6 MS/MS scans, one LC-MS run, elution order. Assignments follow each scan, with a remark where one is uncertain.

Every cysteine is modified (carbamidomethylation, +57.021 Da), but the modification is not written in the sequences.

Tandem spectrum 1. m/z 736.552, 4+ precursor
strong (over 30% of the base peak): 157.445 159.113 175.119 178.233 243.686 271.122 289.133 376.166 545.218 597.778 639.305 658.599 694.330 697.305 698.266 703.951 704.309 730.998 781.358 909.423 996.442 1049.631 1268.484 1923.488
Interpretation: CKSPT[Phospho]SDHVN[Deamidated]GHCTSPTSQSCSSGKR
How sure: leaning
Competing matches: CKSPTSDHVNGHCTS[Phospho]PTSQSCSSGKR selected as M+1 [doubtful]; CKSPTS[Phospho]DHVNGHCTSPTSQSCSSGKR selected as M+1 [doubtful]
Organism: Mus musculus
Identified fragments (first sequence): 175.119 y1, 271.122 b2-H2O, 289.133 b2, 376.166 b3, 597.778 y11^2, 694.330 y6, 781.358 y7, 909.423 y8, 996.442 y9

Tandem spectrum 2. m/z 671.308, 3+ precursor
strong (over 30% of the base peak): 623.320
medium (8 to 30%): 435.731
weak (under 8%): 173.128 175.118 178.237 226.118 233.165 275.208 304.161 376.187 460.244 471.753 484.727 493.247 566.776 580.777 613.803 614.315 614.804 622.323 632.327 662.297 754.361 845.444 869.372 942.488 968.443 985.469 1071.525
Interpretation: S[Phospho]PASTSSVNGTPGSQLSTPR selected as M+1
How sure: doubtful
Competing matches: SPAS[Phospho]TSSVN[Deamidated]GTPGSQLSTPR [doubtful]; SPASTSSVNGT[Phospho]PGSQLSTPR selected as M+1 [doubtful]
Identified fragments (first sequence): 175.118 y1, 460.244 y4, 471.753 y9^2, 845.444 y8, 942.488 y9

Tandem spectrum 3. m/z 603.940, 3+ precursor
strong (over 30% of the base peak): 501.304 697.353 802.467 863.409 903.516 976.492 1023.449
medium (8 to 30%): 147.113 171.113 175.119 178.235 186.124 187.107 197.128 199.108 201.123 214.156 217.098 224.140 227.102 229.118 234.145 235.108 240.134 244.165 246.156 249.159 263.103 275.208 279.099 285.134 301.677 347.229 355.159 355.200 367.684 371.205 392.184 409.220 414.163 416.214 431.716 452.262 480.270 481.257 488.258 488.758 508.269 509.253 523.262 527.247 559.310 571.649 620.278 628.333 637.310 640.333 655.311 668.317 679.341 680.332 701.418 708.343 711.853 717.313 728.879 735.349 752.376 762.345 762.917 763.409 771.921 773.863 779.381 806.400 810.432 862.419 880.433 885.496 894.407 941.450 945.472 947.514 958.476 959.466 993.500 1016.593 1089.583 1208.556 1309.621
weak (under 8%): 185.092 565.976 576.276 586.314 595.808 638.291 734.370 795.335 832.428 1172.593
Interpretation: FDLY[Phospho]DVDSKSPDLSK selected as M+1
How sure: leaning
Competing matches: FDLYDVDSKS[Phospho]PDLSK selected as M+1 [doubtful]
Same sequence; the site is what is uncertain.
Organism: Mus musculus
Identified fragments (first sequence): 147.113 y1, 234.145 y2, 235.108 a2, 263.103 b2, 347.229 y3, 488.758 y9^2, 559.310 y5, 628.333 y6-H2O, 717.313 y12^2, 773.863 y13^2, 958.476 y9-H2O, 959.466 y9-NH3, 976.492 y9, 1172.593 y11-H2O

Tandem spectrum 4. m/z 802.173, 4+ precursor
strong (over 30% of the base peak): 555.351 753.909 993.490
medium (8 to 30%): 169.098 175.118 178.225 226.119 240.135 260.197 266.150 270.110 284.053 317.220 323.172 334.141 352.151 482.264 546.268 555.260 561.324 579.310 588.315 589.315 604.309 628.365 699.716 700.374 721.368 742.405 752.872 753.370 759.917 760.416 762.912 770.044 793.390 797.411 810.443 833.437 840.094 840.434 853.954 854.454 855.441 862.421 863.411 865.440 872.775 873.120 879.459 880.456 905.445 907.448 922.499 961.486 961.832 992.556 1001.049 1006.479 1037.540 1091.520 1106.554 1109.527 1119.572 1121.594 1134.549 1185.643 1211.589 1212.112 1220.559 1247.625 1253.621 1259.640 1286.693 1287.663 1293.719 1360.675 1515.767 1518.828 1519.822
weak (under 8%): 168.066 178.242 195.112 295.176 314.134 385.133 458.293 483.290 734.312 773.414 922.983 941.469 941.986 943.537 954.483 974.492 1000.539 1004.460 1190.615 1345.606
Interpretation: S[Phospho]SAITSPKGSLPPAALEPQTTVIHNPVDGIK
How sure: doubtful
Competing matches: SSAITS[Phospho]PKGSLPPAALEPQTTVIHNPVDGIK [doubtful]; SS[Phospho]AITSPKGSLPPAALEPQTTVIHNPVDGIK [doubtful]; SSAIT[Phospho]SPKGSLPPAALEPQTTVIHNPVDGIK [doubtful]
Same sequence; the site is what is uncertain.
Organism: Mus musculus
Identified fragments (first sequence): 260.197 y2, 317.220 y3, 546.268 b11-H2O^2, 555.260 b11^2, 588.315 y11-NH3^2, 628.365 y6, 699.716 y20^3, 742.405 y7, 759.917 y14^2, 760.416 y30^4, 879.459 y8, 880.456 y8+i, 992.556 y9, 1000.539 y19^2, 1001.049 y19^2+i, 1091.520 b11-H2O, 1109.527 b11, 1293.719 y12, 1518.828 y14, 1519.822 y30^2

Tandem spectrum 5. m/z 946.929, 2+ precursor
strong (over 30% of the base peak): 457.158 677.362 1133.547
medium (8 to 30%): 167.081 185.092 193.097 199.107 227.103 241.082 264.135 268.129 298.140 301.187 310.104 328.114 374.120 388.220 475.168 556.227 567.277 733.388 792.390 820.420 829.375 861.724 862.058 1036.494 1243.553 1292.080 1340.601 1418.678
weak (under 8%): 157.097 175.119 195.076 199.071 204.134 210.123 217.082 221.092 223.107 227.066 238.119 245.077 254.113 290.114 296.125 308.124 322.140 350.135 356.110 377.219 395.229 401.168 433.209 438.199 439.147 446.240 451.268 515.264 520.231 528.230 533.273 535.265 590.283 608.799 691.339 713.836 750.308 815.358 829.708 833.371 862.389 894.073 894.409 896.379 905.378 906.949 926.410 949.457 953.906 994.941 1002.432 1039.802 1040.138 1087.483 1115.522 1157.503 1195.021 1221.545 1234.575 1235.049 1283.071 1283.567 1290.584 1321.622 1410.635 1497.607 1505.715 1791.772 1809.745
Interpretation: PPLS[Phospho]PSTPSESPTFSPGK
How sure: fairly confident
Competing matches: none
Modified residues: phosphorylation on S4; Matched intensity: 21%; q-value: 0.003; Organism: Mus musculus
Identified fragments: 204.134 y2, 301.187 y3, 377.219 b4-H3PO4, 388.220 y4, 401.168 int. PSES, 433.209 int. SPTF, 567.277 y11^2, 608.799 y12-H2O^2, 733.388 y7, 820.420 y8, 926.410 b9-H2O, 949.457 y9, 1036.494 y10, 1133.547 y11, 1321.622 y13, 1418.678 y14

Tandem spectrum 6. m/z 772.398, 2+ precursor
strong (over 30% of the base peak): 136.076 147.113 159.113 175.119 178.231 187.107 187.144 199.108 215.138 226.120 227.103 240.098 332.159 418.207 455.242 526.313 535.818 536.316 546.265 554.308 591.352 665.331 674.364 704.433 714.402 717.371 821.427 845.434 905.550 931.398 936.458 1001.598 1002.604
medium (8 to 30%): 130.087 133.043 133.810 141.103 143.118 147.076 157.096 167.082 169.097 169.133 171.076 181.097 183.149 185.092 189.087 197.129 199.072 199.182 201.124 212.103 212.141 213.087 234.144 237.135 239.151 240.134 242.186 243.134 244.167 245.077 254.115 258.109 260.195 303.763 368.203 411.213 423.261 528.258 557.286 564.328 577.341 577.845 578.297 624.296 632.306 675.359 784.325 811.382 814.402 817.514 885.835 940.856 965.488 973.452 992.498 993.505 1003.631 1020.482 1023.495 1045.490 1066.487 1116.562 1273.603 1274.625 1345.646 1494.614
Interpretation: SVSTS[Phospho]PSILPAYLK selected as M+1
How sure: fairly confident
Competing matches: SVS[Phospho]TSPSILPAYLK selected as M+1 [doubtful]; SVST[Phospho]SPSILPAYLK selected as M+1 [doubtful]
Same sequence; the site is what is uncertain.
Modified residues: phosphorylation on S5; Matched intensity: 24%; Organism: Mus musculus
Identified fragments (first sequence): 130.087 y1-NH3, 136.076 Y immonium, 147.113 y1, 159.113 a2, 169.097 b2-H2O, 187.107 b2, 242.186 y2-H2O, 260.195 y2, 423.261 y3, 535.818 y10-H3PO4^2, 536.316 y10-H3PO4^2+i, 591.352 y5, 704.433 y6, 817.514 y7, 1001.598 y9, 1002.604 y9+i

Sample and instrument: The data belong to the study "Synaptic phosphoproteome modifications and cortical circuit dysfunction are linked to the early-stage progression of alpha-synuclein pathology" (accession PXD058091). The material is from Mus musculus. Recorded for this sample: strain: C57; material: sensorimotor cortex homogenate; treatment: monomeric alpha-synuclein (control); time: 3 months post-injection; extract: phosphopeptide enrichment (PolyMAC). Protein digestion was performed with trypsin. Setup: Orbitrap Fusion Lumos, HCD.